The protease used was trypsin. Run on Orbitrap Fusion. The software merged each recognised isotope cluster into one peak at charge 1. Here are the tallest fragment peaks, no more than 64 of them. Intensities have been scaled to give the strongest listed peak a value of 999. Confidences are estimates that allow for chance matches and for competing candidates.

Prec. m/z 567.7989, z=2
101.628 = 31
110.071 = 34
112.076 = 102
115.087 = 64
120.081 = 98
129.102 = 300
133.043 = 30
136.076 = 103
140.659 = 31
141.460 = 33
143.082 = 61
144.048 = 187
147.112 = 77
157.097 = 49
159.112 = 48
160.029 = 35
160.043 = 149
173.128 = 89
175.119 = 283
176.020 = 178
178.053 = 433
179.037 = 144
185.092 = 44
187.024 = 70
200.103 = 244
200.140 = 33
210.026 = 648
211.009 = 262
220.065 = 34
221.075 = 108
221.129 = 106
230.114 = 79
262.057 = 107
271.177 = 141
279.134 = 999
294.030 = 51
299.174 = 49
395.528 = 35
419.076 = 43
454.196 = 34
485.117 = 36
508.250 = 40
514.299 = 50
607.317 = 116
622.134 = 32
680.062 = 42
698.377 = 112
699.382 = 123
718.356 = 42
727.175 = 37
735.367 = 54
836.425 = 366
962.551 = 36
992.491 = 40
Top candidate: AAGVTQVAFDR [99%]
Modified residues: none
Formula: C49H79N15O16
Calculated monoisotopic mass: 1133.5829 Da
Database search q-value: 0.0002
Order not fixed by the main ion series: F9-D10
Fragment ions:
| m/z | ion |
|---|---|
| 115.087 | a(2) |
| 120.081 | immonium F |
| 143.082 | b(2) |
| 175.119 | y(1) |
| 200.103 | b(3) |
| 271.177 | a(4) |
| 299.174 | b(4) |
| 508.250 | y(4) |
| 607.317 | y(5) |
| 698.377 | b(8) |
| 718.356 | y(6)-NH3 |
| 735.367 | y(6) |
| 836.425 | y(7) |